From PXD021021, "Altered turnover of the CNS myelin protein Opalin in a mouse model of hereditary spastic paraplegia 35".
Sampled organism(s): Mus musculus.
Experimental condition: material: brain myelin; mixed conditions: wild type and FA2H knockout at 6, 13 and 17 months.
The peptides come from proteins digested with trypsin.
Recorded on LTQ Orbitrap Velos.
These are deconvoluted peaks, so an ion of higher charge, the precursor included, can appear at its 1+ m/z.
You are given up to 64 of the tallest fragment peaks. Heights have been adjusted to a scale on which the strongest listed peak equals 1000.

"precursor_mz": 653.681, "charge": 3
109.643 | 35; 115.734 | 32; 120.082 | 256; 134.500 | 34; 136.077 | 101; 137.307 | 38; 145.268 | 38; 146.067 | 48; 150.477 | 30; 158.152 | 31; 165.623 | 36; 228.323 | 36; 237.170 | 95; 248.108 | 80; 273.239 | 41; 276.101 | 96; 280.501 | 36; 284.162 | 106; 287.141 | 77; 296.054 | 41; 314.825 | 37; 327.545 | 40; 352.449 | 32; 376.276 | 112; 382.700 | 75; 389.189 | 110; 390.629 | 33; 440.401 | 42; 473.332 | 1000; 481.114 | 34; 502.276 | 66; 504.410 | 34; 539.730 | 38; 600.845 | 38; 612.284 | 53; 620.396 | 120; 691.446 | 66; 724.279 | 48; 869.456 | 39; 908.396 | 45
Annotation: 376.276 (y1) | 473.332 (y2) | 237.170 (y2(2+)) | 620.396 (y3) | 691.446 (y4) | 276.101 (b2) | 389.189 (b3) | 502.276 (b4) | 248.108 (a2) | 120.082 (Imm-F) | 136.077 (Imm-Y)
Possible sequences:
- TC[Propionamide]LLIC[Propionamide]YTTNAFPK[TMT6plex], 0.99
Theoretical neutral mass: 1958.0208 Da; Cleavages seen: 7 of 13; Organism: Mus musculus